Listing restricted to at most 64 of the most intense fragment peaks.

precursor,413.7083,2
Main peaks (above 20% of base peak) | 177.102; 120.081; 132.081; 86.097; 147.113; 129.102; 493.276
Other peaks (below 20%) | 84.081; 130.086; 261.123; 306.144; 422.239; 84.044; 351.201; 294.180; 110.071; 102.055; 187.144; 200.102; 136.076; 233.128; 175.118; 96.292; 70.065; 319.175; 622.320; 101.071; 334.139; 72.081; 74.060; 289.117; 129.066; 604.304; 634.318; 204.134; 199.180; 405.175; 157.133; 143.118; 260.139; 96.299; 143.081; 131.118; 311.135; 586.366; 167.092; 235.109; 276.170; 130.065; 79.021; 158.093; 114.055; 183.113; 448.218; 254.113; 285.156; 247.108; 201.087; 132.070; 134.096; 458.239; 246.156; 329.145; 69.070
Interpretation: [+57.0215]-FEAAGFK (prob. 90%)
Mods: carbamidomethylation on the N-terminus; Cleavages seen: 6 of 6; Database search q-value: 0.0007; Organism: Escherichia coli; Measured neutral mass: 825.402 Da; Order taken from the database: none
Fragment assignments:
a1+: 177.102
imm. F: 120.081
y1+: 147.113
y1-H2O+: 129.102
y5+: 493.276
imm. K-NH3: 84.081
y1-NH3+: 130.086
a2+: 306.144
y4+: 422.239
imm. E-H2O: 84.044
y3+: 351.201
y2+: 294.180
imm. E: 102.055
internal AAG: 200.102
y6+: 622.320
internal AG-CO: 101.071
b2+: 334.139
internal AG: 129.066
y6-H2O+: 604.304
b3+: 405.175
internal AA: 143.081
y2-H2O+: 276.170
internal EA: 201.087
internal EAAG: 329.145

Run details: In terms of species, the sample is from Escherichia coli. Cleaved with trypsin. Instrument and fragmentation method: Q Exactive, HCD.